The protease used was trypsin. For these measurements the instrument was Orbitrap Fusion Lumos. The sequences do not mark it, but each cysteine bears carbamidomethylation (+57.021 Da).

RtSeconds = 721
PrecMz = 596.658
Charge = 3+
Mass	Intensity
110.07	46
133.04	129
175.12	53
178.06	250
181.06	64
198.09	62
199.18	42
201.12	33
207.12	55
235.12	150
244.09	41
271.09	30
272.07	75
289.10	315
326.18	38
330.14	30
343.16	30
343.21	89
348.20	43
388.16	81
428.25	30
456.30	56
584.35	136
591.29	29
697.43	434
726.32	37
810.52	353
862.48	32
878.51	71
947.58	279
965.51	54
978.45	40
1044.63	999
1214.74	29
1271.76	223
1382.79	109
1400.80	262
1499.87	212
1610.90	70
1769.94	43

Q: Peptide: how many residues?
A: 16 residues.

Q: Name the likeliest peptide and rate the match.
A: CQVEGGLPHILQLPAR
Confidence: confident, 99%

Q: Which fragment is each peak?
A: {"110.07": "imm H", "133.04": "a1", "175.12": "y1", "207.12": "internal PH-28", "235.12": "internal PH", "244.09": "internal EGG", "271.09": "b2-18", "272.07": "b2-17", "289.10": "b2", "326.18": "y3-17", "343.21": "y3", "348.20": "internal LPH", "388.16": "b3", "456.30": "y4", "584.35": "y5", "697.43": "y6", "726.32": "b7-18", "810.52": "y7", "947.58": "y8", "978.45": "b9", "1044.63": "y9", "1214.74": "y11", "1271.76": "y12", "1382.79": "y13-18", "1400.80": "y13", "1499.87": "y14", "1610.90": "y15-17"}